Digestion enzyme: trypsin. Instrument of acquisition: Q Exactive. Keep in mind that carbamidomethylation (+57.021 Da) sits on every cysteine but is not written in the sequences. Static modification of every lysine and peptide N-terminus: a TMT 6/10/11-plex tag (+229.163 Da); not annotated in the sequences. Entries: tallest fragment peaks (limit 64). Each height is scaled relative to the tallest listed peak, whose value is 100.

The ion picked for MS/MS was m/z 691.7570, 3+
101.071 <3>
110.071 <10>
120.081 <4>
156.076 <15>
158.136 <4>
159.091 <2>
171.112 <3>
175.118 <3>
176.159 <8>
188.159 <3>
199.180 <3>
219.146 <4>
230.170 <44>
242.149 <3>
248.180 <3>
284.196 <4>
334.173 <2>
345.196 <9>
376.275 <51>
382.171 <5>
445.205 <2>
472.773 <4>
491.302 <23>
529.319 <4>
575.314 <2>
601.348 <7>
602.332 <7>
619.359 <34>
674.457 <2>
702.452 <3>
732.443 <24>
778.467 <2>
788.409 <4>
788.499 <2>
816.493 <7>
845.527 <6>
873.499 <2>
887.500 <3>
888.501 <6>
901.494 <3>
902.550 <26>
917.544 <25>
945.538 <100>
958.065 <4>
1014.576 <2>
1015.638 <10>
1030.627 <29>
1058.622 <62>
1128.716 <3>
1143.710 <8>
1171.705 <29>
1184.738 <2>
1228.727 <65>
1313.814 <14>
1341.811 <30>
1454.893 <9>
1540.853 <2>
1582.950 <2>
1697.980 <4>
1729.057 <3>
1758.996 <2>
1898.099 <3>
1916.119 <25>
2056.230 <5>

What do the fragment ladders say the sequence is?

Charge 3+ and m/z 691.7570 put the neutral mass of the precursor at 2072.249 Da.

y ions, from the C-terminus, starting at water plus a proton (19.018):
y1 376.275: +357.257 = K(+229.16)
y2 491.302: +115.027 = D
y3 619.359: +128.057 = Q
y4 732.443: +113.084 = L/I
y5 845.527: +113.084 = L/I
y6 902.550: +57.023 = G
y7 1015.638: +113.088 = L/I
y8 1128.716: +113.078 = L/I
y(n) 1729.057: +600.341 = a gap that this step does not resolve
From the last y ion to the whole peptide (MH+): 344.20 = D with the terminal +229.16

Starting from a proton (1.007), the b series reads from the N-terminus:
b1 345.196: +344.189 = D with the terminal +229.16
b2 702.452: +357.256 = K(+229.16)
b3 816.493: +114.041 = N
b4 945.538: +129.045 = E
b5 1058.622: +113.084 = L/I
b6 1171.705: +113.083 = L/I
b7 1228.727: +57.022 = G
b8 1341.811: +113.084 = L/I
b9 1454.893: +113.082 = L/I
b10 1582.950: +128.057 = Q
b11 1697.980: +115.030 = D
Last b ion to whole peptide (MH+, less water): 357.27 = K(+229.16)

DKNEIIGLLQDK is the matched peptide, and its calculated mass is 2072.245 Da. Telling L from I takes more than these masses.

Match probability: 99%
Labelled peaks: b4 = 945.538; b7 = 1228.727; b5 = 1058.622; y1 = 376.275; tag ion = 230.170; y3 = 619.359; b8 = 1341.811; b6 = 1171.705; a5 = 1030.627; y6 = 902.550; a4 = 917.544; y4 = 732.443; y2 = 491.302; a8 = 1313.814; y7 = 1015.638; b1 = 345.196; b9 = 1454.893; a6 = 1143.710; y3-NH3 = 602.332; b3 = 816.493; y3-H2O = 601.348; y5 = 845.527; b11 = 1697.980; internal IIG = 284.196; internal LQ = 242.149; immonium Q = 101.071; y11 = 1729.057; y8 = 1128.716; internal IG = 171.112; b2 = 702.452; b10 = 1582.950; a3 = 788.499; a2 = 674.457